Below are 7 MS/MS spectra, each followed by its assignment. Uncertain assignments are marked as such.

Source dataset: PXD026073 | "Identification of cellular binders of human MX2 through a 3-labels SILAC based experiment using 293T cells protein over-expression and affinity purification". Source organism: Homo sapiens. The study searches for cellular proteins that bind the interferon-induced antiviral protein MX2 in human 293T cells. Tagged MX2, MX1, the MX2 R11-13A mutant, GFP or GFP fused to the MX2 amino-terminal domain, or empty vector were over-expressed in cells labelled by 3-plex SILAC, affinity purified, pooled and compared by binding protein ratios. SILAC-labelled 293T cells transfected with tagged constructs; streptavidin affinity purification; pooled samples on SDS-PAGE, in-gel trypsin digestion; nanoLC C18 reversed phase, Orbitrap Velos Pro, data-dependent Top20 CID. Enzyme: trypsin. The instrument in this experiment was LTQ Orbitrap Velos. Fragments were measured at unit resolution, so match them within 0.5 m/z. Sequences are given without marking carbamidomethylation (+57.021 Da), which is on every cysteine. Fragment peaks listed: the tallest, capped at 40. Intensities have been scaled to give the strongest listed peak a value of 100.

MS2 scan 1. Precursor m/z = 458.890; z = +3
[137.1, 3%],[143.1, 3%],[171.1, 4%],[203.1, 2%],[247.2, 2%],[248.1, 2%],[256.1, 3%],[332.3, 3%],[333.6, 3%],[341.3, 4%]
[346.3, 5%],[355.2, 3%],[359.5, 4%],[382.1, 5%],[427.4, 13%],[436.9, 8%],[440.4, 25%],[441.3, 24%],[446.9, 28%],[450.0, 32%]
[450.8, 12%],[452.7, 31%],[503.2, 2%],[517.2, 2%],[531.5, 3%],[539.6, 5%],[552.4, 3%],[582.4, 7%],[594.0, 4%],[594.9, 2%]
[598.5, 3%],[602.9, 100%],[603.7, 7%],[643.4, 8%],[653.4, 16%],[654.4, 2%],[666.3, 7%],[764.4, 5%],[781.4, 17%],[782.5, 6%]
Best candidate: AVTNHSVYCSTK[Label:13C(6)15N(2)] (high)
Order taken from the database: A1-V2, N4-V7, C9-S10, T11-K12
Peak assignments:
y10++: 602.9
prec-H2O+++: 452.7
b8++: 436.9
y5: 666.3
b2: 171.1
b7++: 355.2
y2: 256.1
a2: 143.1
y9++: 552.4
y4: 503.2

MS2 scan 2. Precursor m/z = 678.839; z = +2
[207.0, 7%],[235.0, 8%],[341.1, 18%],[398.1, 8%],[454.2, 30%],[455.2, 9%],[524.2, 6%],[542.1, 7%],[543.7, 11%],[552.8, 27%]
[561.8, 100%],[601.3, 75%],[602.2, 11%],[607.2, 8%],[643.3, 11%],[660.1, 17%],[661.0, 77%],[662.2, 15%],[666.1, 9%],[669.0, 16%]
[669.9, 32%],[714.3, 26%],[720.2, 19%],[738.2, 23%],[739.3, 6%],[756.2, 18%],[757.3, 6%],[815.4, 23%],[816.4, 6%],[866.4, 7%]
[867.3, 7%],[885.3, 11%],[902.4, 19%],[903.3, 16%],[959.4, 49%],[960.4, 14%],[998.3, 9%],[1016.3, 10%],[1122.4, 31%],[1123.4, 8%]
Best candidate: SFYGSTLFLCR[Label:13C(6)] (high)
Order taken from the database: S1-F2, C10-R11
Peak assignments:
y9++: 561.8
y4: 601.3
y8: 959.4
prec-H2O++: 669.9
y9: 1122.4
y3: 454.2
y9-H2O++: 552.8
y5: 714.3
y6: 815.4
b7-H2O: 738.2
y7: 902.4
b7: 756.2
y2: 341.1
y8 iso1: 960.4
y4 iso1: 602.2
b6: 643.3
b8-H2O or y7-NH3: 885.3
b9: 1016.3
b9-H2O: 998.3
y9 iso1: 1123.4
b2: 235.0
b3: 398.1
b5: 542.1
a2: 207.0
y6 iso1: 816.4
b5-H2O: 524.2
b7 iso1: 757.3

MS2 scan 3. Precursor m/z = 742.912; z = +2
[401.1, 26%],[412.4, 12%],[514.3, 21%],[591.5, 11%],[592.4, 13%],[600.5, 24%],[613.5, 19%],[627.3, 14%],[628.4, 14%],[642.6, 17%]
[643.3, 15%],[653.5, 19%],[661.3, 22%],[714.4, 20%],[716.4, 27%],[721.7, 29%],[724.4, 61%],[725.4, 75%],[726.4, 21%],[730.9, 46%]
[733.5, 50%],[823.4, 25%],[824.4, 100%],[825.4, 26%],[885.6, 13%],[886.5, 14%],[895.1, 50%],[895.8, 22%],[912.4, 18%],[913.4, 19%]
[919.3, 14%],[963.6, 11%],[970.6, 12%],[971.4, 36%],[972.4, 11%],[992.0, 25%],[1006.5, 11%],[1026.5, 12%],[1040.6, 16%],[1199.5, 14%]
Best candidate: VWDLFPEADK[Label:2H(4)]VR[Label:13C(6)] (low)
Peak assignments:
y7: 824.4
prec-H2O++: 733.5
y8: 971.4
b3: 401.1
y7 iso1: 825.4
y10++: 600.5
b5: 661.3
b4: 514.3
b5-H2O: 643.3
y10: 1199.5
y3: 412.4
y8 iso1: 972.4

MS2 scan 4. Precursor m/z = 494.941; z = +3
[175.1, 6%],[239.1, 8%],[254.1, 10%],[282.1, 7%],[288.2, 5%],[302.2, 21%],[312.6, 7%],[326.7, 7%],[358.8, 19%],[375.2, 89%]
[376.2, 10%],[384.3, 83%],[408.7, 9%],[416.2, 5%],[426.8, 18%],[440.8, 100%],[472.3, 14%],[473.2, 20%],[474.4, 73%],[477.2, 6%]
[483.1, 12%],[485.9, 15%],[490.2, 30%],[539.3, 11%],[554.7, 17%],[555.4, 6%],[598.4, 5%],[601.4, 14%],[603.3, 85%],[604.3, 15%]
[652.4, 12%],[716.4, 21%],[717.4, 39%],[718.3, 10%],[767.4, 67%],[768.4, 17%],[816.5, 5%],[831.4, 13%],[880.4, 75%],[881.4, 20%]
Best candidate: [Delta:H(2)C(2)]-VRPCIDLIDSLR (medium)
Peak assignments:
b7++: 440.8
y3: 375.2
y5: 603.3
b6++: 384.3
b7: 880.4
b6: 767.4
y4: 490.2
y6: 716.4
y5++: 302.2
b7 iso1: 881.4
y4-NH3 or y8++: 473.2
y6++: 358.8
b9++: 554.7
b6 iso1: 768.4
y5 iso1: 604.3
y4-H2O: 472.3
y10++: 601.4
y7: 831.4
b5: 652.4
b4: 539.3
y3 iso1: 376.2
a2: 254.1
b2: 282.1
b5++: 326.7
y1: 175.1
y2: 288.2
b10++: 598.4
y7++: 416.2

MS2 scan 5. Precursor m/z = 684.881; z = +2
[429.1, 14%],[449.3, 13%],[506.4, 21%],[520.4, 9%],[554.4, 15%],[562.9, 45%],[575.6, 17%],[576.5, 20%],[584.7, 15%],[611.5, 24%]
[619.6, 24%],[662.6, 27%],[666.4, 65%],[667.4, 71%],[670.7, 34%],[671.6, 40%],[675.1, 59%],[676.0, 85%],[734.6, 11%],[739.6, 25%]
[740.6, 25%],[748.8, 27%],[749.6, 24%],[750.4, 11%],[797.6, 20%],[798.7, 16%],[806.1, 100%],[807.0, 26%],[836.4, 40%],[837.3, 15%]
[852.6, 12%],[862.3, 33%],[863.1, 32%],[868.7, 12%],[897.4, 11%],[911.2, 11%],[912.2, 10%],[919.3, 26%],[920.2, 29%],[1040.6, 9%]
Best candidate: no confident match

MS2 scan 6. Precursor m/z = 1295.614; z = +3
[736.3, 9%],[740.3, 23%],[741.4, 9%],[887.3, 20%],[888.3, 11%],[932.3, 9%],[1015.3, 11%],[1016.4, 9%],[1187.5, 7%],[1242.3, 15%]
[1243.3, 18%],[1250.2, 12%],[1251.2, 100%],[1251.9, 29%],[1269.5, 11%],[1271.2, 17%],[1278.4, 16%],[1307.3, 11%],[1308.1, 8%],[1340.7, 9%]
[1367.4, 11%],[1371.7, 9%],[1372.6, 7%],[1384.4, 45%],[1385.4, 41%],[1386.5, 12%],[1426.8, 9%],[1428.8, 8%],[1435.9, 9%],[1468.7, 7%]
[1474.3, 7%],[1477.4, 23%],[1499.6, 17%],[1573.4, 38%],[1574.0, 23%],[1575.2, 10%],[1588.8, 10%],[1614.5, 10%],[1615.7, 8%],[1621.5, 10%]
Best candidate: VTEDENDEPIEIPSEDDGTVLLSTVTAQFPGACGLR[Label:13C(6)15N(4)] (fairly high)
Order taken from the database: V1-E8, I10-E11, P13-V25, T26-A27, G31-R36
Peak assignments:
y24++: 1251.2
b12: 1384.4
b12 iso1: 1385.4
b29++: 1573.4
y7: 740.3
y28++: 1477.4
y8: 887.3
a11: 1243.3
b28++: 1499.6
b11: 1271.2
y12-NH3: 1269.5
y9: 1015.3
y8 iso1: 888.3
b12-NH3: 1367.4
b30++: 1621.5
b25-H2O++: 1340.7
y9 iso1: 1016.4
y7 iso1: 741.4
b27-H2O++: 1426.8
b8: 932.3
b27++: 1435.9
y27++: 1428.8
y11: 1187.5

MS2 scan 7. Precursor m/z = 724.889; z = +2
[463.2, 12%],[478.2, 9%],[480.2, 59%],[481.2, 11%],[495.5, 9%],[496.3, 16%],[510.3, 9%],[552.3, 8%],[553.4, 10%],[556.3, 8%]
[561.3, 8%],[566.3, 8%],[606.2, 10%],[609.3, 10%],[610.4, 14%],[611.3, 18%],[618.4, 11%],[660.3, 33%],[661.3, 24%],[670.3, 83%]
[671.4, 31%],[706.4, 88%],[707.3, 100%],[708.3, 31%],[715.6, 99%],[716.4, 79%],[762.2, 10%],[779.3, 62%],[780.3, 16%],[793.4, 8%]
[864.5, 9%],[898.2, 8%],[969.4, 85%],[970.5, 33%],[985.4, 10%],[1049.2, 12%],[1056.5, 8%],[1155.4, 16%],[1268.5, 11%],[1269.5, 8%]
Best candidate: R[Label:13C(6)]MADALDNYVIR[Label:13C(6)] (high)
Order taken from the database: R1-D4, A5-D7
Peak assignments:
prec-H2O++: 715.6
y8: 969.4
y5: 670.3
b7: 779.3
b4: 480.2
y8 iso1: 970.5
y5 iso1: 671.4
b7 iso1: 780.3
b10: 1155.4
b4-NH3: 463.2
b11: 1268.5
b4 iso1: 481.2
b7-NH3: 762.2
b9: 1056.5
b11 iso1: 1269.5
y4: 556.3